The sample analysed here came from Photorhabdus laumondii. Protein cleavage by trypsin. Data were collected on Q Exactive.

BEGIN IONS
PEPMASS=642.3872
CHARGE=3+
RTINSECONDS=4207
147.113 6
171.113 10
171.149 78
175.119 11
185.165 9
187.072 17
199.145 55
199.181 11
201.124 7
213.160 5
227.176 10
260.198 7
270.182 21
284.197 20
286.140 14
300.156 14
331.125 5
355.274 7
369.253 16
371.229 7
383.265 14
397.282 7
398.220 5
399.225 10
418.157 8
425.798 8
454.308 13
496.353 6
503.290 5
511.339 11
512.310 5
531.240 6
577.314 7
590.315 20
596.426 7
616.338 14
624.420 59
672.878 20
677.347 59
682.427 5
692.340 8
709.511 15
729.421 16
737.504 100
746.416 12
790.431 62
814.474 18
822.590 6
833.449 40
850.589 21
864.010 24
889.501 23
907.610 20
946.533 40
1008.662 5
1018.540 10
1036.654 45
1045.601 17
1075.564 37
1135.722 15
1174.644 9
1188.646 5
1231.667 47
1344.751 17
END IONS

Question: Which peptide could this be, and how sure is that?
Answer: RVVVGLLLGEVISSNELK (very high)

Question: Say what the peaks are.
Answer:
y1: 147.113
int(GL): 171.113
int(VV-CO): 171.149
int(VI-CO): 185.165
int(GE): 187.072
int(VV): 199.145
int(LL-CO): 199.181
int(IS): 201.124
int(VI): 213.160
int(LL): 227.176
y2: 260.198
int(VGL): 270.182
int(GLL): 284.197
int(GEV): 286.140
int(LGE): 300.156
int(SNE): 331.125
b7 2+: 369.253
y3-H2O: 371.229
int(VGLL): 383.265
int(GLLL): 397.282
int(LGEV): 399.225
int(SSNE): 418.157
b8 2+: 425.798
b5: 511.339
y5: 590.315
a6: 596.426
b6: 624.420
y6: 677.347
a7: 709.511
b7: 737.504
y7: 790.431
a8: 822.590
b8: 850.589
y8: 889.501
b9: 907.610
a10: 1008.662
y9: 1018.540
b10: 1036.654
y10: 1075.564
b11: 1135.722
y11: 1188.646